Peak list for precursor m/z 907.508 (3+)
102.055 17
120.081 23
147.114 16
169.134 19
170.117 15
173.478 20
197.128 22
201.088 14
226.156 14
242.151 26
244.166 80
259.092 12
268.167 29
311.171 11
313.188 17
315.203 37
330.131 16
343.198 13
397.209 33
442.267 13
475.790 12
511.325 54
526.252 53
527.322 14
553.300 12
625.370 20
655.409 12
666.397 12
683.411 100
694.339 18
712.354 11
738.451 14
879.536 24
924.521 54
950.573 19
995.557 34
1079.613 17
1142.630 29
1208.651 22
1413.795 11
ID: LQAK[+86.0368]GVPVAEEVSALFAGELNPVAPK
How sure: 85%
Other candidates: -
Intensity explained: 90%
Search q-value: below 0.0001
Precursor neutral mass: 2719.502 Da
Order not shown by the fragments: L1-Q2, G5-V6, P7-V8, S13-L15, G18-E19, P22-V23
Marked peaks: 102.055 is E immonium | 120.081 is F immonium | 147.114 is y1 | 169.134 is int. VP-CO | 197.128 is int. VP | 201.088 is int. AE | 226.156 is y2-H2O | 242.151 is b2 | 244.166 is y2 | 259.092 is int. EE | 268.167 is int. PVA | 311.171 is int. NPV | 313.188 is b3 | 315.203 is y3 | 330.131 is int. AEE | 343.198 is int. AK[+86.0368]G | 397.209 is int. PVAE | 442.267 is int. AK[+86.0368]GV | 475.790 is b9(2+) | 511.325 is y5 | 526.252 is int. PVAEE | 527.322 is b4 | 625.370 is y6 | 683.411 is b6 | 738.451 is y7 | 879.536 is b8 | 924.521 is y9 | 950.573 is b9 | 995.557 is y10 | 1079.613 is b10 | 1142.630 is y11 | 1208.651 is b11 | 1413.795 is y14

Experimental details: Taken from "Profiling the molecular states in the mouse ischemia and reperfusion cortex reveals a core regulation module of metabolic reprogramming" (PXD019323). Sample: Mus musculus. Brain tissue lysed in 8 M urea, reduced, alkylated, trypsin digested; lactylpeptides enriched with pan anti-lactyllysine antibody beads; nanoLC (EASY-nLC 1000, 15 cm C18) on Q Exactive Plus, DDA top 12. Digestion: trypsin. Fragmentation by HCD; spectra measured on Q Exactive Plus.